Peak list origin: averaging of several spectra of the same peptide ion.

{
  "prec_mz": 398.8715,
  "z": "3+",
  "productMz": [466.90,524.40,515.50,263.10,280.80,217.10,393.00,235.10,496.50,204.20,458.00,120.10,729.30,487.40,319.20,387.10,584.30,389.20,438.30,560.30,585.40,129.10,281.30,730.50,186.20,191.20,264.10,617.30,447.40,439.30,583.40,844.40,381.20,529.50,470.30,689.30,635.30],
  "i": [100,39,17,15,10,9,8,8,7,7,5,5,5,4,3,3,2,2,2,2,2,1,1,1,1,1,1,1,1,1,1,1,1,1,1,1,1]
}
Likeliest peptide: FDGSVEIKDGK, 99%
Mods: none | Chemical formula: C52H83N13O19 | Bond coverage: 5 of 10 | From protein: Glyceraldehyde-3-phosphate dehydrogenase 1 (tdh1, P78958) | Location: 56-66 | Protein's organism: Schizosaccharomyces pombe | Stretches of unproven order: G3-E6, I7-K8, G10-K11
Annotation: 466.90 y9^2; 524.40 y10^2; 515.50 y10-18^2; 263.10 b2; 280.80 y5^2; 393.00 prec-18^3; 235.10 a2; 496.50 b9^2; 204.20 y2; 458.00 y9-18^2; 487.40 b9-18^2; 319.20 y3; 389.20 b4-18

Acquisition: This sample is of Schizosaccharomyces pombe origin. Fragmented using CID. Expect fragment mass errors of up to 0.5 m/z.